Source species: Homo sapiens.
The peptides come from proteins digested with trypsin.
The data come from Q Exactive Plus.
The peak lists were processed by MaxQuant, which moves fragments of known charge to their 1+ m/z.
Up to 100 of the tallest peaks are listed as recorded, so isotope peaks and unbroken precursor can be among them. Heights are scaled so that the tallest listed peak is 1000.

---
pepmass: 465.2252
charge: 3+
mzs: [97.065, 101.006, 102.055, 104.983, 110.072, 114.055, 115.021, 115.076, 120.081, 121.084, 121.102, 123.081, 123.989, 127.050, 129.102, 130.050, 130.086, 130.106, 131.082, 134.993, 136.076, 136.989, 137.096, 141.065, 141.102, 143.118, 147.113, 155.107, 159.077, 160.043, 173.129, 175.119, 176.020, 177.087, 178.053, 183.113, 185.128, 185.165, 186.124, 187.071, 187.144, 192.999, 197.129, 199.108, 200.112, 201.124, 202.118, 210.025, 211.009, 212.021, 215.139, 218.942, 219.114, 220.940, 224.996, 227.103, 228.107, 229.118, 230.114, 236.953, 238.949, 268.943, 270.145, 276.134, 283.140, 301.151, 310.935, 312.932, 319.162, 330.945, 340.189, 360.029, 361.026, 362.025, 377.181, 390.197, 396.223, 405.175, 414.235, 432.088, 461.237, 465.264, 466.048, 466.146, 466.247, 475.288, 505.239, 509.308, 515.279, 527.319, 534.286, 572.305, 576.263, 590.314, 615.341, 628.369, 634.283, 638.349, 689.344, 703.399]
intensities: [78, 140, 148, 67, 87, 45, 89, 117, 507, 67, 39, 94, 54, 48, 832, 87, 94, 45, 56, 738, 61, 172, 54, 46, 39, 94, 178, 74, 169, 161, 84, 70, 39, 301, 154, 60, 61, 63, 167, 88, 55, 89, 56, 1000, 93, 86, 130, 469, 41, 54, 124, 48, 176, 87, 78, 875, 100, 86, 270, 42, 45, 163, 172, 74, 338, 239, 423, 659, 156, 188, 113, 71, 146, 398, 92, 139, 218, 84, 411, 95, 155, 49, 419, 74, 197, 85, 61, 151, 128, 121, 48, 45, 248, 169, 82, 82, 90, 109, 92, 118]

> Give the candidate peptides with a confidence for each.
(cam)-TAFQEALDAAGDK (prob. 0.90)

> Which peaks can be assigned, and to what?
102.055: immonium E
120.081: immonium F
121.084: immonium F M+1
129.102: y1-H2O
130.086: y1-NH3
130.106: y1-H2O M+1
131.082: a1
147.113: y1
159.077: b1
202.118: a2
230.114: b2
301.151: y3-H2O
319.162: y3
377.181: b3
390.197: y4
461.237: y5
505.239: b4
576.263: y6
634.283: b5
689.344: y7

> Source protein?
Thioredoxin (TXN, P10599), residues 9 to 21.

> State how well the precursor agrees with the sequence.
Compared with the calculated m/z (465.2247), the error amounts to +1.2 ppm.

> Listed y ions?
y1, y3, y4, y5, y6 and y7.

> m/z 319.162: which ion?
The ion at m/z 319.162 is y3, corresponding to the last 3 residues (GDK), charge 1+.